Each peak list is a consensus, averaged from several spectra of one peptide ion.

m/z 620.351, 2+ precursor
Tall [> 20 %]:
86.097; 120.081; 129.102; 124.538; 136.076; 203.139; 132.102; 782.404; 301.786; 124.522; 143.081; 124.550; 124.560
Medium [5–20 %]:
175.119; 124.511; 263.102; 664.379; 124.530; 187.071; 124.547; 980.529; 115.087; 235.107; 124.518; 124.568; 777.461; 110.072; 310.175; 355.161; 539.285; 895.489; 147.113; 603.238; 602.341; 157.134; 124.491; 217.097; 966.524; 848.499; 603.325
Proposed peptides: {"GELKPEQLAAAL": "almost certain, 99%"}
Elemental formula: C55H94N14O18 | Bond coverage: 6 of 11 | Taxon: Escherichia coli | Residues the ladder does not order: G1-E2, L3-Q7
Peaks accounted for: [(86.097, "imm(L/I)"), (132.102, "y1"), (187.071, "b2"), (203.139, "y2"), (355.161, "PEQ internal"), (539.285, "PEQLA internal"), (782.404, "b7"), (895.489, "b8"), (966.524, "b9")]

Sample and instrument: Species: Escherichia coli. Fragmentation was done with HCD.